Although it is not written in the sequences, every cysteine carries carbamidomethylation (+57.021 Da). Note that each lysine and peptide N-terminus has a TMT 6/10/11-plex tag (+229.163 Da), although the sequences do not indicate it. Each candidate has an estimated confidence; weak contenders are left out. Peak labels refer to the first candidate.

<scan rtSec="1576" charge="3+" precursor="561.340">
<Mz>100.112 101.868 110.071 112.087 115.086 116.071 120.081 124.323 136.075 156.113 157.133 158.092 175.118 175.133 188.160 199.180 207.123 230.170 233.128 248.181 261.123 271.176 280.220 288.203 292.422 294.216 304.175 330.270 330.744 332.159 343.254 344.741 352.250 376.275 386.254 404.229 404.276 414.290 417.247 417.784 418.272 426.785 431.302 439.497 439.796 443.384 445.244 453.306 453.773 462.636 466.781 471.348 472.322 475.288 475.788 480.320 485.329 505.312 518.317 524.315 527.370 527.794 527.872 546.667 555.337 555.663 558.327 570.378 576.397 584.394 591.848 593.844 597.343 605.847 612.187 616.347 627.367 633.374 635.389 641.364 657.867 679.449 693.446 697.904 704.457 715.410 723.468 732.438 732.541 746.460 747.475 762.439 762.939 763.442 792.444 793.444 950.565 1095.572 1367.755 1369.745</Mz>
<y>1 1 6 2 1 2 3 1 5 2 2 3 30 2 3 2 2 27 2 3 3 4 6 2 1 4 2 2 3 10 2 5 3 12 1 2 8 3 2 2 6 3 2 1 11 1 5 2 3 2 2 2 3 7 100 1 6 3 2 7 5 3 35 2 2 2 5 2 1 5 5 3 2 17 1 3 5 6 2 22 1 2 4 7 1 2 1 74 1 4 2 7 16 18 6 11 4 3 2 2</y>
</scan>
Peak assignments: Imm-R-NH3 at 112.087, Imm-F at 120.081, Imm-Y at 136.075, y1-NH3 at 158.092, y1 at 175.118, intact tag at 230.170, internal-PY-CO at 233.128, internal-PY at 261.123, y2-NH3 at 271.176, y2 at 288.203, b1++ at 294.216, internal-PYA at 332.159, b2++ at 344.741, b3++ at 418.272, internal-PYAI at 445.244, b4-H2O++ at 466.781, y4 at 472.322, b4++ at 475.788, b5++ at 524.315, precursor-H2O+++ at 555.337, precursor-NH3+++ at 555.663, internal-PYAII at 558.327, b6++ at 605.847, y5 at 635.389, b7++ at 641.364, b8++ at 697.904, y6-NH3 at 715.410, y6 at 732.438, b4 at 950.565, y9 at 1095.572
Assignment: KTFDPYAIIR, 0.99
Theoretical neutral mass: 1680.9969 Da | Share of listed intensity explained: 56% | Residues the ladder does not order: none
Likely co-fragmented peptide: ALAVIKPPHLLQEK [z=4] - y1 at 376.275, b2 at 414.290, b3 at 485.329, b4 at 584.394, y3 at 633.374, y4 at 746.460

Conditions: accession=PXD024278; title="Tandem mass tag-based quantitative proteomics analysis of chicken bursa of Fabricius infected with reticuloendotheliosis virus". The sample originates from Gallus gallus. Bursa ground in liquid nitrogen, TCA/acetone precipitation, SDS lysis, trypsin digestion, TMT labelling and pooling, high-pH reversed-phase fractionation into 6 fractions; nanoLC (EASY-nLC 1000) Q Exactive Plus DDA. Sample conditions: strain: specific-pathogen-free chicken; material: bursa of Fabricius; fraction: 5. Protease for the digest: trypsin. Fragmentation by HCD; spectra measured on Q Exactive Plus.